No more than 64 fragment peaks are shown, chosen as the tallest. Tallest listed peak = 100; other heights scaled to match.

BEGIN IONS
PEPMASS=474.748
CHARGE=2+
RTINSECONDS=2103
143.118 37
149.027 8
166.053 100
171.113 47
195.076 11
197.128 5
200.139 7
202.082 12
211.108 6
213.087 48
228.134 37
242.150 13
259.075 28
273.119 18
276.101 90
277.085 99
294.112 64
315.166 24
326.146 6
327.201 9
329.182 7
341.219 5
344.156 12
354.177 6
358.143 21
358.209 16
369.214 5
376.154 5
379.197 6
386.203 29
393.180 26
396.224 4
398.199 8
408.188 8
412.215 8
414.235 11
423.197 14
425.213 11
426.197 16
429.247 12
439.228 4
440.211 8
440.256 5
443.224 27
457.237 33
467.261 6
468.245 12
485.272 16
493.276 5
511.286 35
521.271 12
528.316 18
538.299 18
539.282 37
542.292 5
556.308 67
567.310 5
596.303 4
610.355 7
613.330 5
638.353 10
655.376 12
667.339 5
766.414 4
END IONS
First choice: KENALVQM[Oxidation] (about even); or VAASNIVQM[Oxidation] (about even)
Explained peaks, assuming the first: 166.05 y1 | 277.09 y2-17 | 276.10 y2-18 | 556.31 b5 | 294.11 y2 | 539.28 b5-17 | 443.22 b4 | 393.18 y3 | 528.32 a5 | 538.30 b5-18 | 426.20 b4-17 | 655.38 b6 | 425.21 b4-18 | 638.35 b6-17 | 329.18 y3-64 | 354.18 b3-18 | 376.15 y3-17 | 341.22 internal-LVQ | 766.41 b7-17

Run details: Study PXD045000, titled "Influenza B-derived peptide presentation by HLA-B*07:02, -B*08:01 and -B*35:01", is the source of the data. Organism(s): Homo sapiens. Experimental condition: strain: C1R.B*35:01; material: B-lymphoblastoid cells; genotype: transfected with HLA-B*35:01; treatment: uninfected; extract: HLA class I peptides immunopurified with W6/32 antibody; fraction: pool 5. No enzymatic digestion preceded the measurement of these peptides. Measurements were performed with Q Exactive as the instrument.